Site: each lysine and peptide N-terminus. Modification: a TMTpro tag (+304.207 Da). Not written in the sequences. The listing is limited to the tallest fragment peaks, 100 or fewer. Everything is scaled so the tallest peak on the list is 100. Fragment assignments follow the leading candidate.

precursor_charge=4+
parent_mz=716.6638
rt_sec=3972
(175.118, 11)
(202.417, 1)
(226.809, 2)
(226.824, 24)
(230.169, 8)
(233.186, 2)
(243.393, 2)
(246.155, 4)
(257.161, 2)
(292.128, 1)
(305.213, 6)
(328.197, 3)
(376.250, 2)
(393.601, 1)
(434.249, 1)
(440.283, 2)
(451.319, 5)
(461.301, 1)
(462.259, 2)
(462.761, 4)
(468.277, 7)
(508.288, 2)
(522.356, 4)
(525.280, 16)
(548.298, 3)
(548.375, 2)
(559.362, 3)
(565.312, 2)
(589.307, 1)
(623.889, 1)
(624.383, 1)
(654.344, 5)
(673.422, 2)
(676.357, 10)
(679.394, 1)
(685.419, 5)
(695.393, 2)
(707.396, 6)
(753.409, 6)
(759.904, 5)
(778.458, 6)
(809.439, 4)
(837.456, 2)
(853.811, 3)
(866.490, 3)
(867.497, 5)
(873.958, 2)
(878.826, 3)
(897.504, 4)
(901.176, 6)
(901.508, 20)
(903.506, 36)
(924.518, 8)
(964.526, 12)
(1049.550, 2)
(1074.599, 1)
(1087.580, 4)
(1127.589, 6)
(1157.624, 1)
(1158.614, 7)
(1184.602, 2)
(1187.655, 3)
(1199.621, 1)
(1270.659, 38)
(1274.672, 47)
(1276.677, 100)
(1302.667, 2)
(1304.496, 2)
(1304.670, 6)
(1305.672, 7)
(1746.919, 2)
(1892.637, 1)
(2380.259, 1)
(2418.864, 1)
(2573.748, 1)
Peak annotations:
m/z 451.319: y1+ +K
m/z 522.356: y2+ +A
m/z 685.419: y3+ +Y
m/z 559.362: y4++ +K
m/z 623.889: y5++ +E
m/z 673.422: y6++ +V
m/z 1049.550: b7+
m/z 525.280: b7++
m/z 589.307: b8++ +Q
m/z 1276.677: b9+ +V
m/z 759.904: b11++ +EL
m/z 809.439: b12++ +V
m/z 1746.919: b13+ +E
m/z 873.958: b13++
m/z 305.213: whole tag
Candidates:
  LSGRSEDQVELVEKYAK (confident)
Modifications: only the fixed ones
Formula: C108[13C]21H214N26[15N]6O39
Error: -0.4 ppm
Matched intensity: 30%
Cleavages seen: 9 of 16
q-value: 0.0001
Observed mass: 2862.626 Da
Residues whose order the peaks leave open: L1-D7, E10-L11
Another precursor seems to contribute: YGEVIGYAVR, 2+, precursor 715.90. Ions: y1+ 175.118, y4+ 508.288, y5+ 565.312, b3+ 654.344, b4+ 753.409, b5+ 866.490

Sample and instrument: Digested with trypsin. Which instrument? Orbitrap Fusion Lumos.